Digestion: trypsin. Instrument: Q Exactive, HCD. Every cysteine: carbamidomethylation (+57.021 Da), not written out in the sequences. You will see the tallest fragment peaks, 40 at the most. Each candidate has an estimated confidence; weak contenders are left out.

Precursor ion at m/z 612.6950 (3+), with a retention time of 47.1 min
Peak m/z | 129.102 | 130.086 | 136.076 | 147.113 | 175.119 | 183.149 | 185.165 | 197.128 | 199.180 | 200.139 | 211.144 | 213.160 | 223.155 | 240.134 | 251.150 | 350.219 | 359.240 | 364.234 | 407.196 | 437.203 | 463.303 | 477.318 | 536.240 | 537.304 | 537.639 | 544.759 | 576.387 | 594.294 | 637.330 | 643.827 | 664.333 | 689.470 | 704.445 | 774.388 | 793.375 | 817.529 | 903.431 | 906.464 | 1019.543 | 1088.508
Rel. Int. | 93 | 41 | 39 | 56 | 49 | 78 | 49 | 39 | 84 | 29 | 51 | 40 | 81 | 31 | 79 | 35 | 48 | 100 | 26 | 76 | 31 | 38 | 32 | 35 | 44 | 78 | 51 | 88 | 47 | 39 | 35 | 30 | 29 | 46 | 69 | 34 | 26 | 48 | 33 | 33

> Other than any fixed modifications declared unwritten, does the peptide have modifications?
No modification to report.

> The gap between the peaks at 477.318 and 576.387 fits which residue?
Observed 99.069, residue mass 99.068, matched to valine (V).

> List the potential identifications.
IIHIVIQLIEKEMEK
Confidence: 99%

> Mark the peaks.
129.102 = y1-H2O, 130.086 = y1-NH3, 147.113 = y1, 199.180 = a2, 350.219 = HIV internal, 364.234 = b3, 407.196 = y3, 463.303 = IHIV internal, 477.318 = b4, 536.240 = y4, 537.304 = y13+++, 537.639 = y13+++ M+1, 576.387 = b5, 664.333 = y5, 689.470 = b6, 793.375 = y6, 817.529 = b7, 906.464 = y7, 1019.543 = y8